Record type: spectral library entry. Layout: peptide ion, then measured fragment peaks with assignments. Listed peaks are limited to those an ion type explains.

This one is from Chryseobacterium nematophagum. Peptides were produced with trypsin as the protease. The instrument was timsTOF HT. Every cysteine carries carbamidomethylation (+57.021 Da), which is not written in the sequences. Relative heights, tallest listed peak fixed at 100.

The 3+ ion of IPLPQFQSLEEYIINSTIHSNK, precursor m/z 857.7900
485.253 7 y4+
598.324 4 y5+
699.380 5 y6+
786.410 9 y7+
824.471 4 b7+
900.451 26 y8+
911.495 6 b8+
1013.543 23 y9+
1024.589 7 b9+
1126.621 8 y10+
1153.626 13 b10+
1282.677 17 b11+
1445.729 10 b12+
1558.819 6 b13+
2230.125 7 y19-H2O+
2248.125 47 y19+
2458.264 11 y21+
2571.347 100 precursor+
Confidence: confident

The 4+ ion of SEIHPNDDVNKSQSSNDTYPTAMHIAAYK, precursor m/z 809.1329
439.230 6 a4+
452.256 7 y4+
467.225 14 b4+
651.330 9 int PTAMHI
702.394 12 y6+
833.437 12 y7+
904.477 7 y8+
908.368 5 b8+
984.934 15 b18++
1005.522 12 y9+
1007.446 11 b9+
1102.571 100 y10+
1336.617 10 b12+
1752.777 9 b16+
1769.821 6 y16+
1867.817 13 b17+
1950.853 24 b18-H2O+
1968.854 18 b18+
1984.914 7 y18+
2131.922 24 b19+
2532.096 6 b23+
2750.240 7 y25-NH3+
2767.270 17 y25+
Confidence: confident

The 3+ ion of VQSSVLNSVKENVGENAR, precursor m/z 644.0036
327.206 5 int VLN
483.257 8 b5-H2O+
546.262 12 y5+
759.376 10 y7+
851.943 54 y16++
888.418 9 y8+
1016.517 10 y9+
1202.610 9 y11+
1316.658 16 y12+
1411.721 4 y13-H2O+
1429.745 27 y13+
1528.815 12 y14+
1597.829 3 y15-H2O+
1615.846 19 y15+
1684.851 12 b16+
1702.876 100 y16+
1812.928 14 y17-H2O+
1813.919 26 y17-NH3+
1830.932 11 y17+
Confidence: confident